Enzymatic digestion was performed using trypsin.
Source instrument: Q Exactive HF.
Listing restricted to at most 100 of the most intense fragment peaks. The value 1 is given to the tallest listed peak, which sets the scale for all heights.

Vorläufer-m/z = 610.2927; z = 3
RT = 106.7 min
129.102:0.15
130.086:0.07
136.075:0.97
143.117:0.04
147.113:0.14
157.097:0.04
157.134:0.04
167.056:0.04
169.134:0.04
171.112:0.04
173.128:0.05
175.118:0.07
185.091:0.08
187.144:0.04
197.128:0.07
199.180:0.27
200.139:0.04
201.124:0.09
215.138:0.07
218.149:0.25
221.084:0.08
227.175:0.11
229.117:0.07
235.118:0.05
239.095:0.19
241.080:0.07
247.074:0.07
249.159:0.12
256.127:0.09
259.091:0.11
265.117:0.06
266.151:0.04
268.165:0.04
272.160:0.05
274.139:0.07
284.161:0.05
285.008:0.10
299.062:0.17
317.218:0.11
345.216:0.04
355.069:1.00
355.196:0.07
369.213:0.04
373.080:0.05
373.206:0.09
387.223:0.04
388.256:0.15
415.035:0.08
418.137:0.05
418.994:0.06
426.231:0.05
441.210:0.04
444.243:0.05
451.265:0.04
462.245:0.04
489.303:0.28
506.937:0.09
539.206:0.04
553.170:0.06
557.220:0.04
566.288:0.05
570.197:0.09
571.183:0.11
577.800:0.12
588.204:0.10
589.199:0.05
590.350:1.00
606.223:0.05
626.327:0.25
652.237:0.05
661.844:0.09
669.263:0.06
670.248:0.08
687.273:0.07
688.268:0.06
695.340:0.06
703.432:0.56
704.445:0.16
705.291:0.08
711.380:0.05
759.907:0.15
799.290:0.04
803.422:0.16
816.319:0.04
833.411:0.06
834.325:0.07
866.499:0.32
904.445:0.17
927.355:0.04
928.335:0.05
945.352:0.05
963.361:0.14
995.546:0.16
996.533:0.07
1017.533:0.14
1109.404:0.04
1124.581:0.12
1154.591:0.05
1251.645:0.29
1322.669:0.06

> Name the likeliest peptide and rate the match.
1. MDNGSTVEEYITTAVAK | 0.99

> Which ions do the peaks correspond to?
147.113 = y1 | 218.149 = y2 | 317.218 = y3 | 388.256 = y4 | 489.303 = y5 | 590.350 = y6 | 703.432 = y7 | 866.499 = y8 | 995.546 = y9 | 1124.581 = y10 | 247.074 = b2 | 418.137 = b4 | 606.223 = b6 | 705.291 = b7 | 834.325 = b8 | 963.361 = b9 | 129.102 = y1-H2O | 130.086 = y1-NH3 | 200.139 = y2-H2O | 201.124 = y2-NH3 | 588.204 = b6-H2O | 589.199 = b6-NH3 | 687.273 = b7-H2O | 688.268 = b7-NH3 | 816.319 = b8-H2O | 945.352 = b9-H2O | 1109.404 = b10-NH3 | 143.117 = internal AV-CO | 171.112 = internal AV | 187.144 = internal IT-CO | 197.128 = internal IT-H2O | 215.138 = internal IT | 229.117 = internal VE | 241.080 = internal EE-H2O | 256.127 = internal TTA-H2O | 259.091 = internal EE | 272.160 = internal TAV | 274.139 = internal TTA | 373.206 = internal TTAV | 387.223 = internal ITTA | 136.075 = immonium Y

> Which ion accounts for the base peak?
The annotation at m/z 590.350 is y6, which stands for the last 6 residues (TTAVAK), charge 1+.

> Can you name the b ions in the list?
b2, b4, b6, b7, b8 and b9.

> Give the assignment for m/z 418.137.
You are looking at b4 at m/z 418.137, which corresponds to the first 4 residues (MDNG), charge 1+.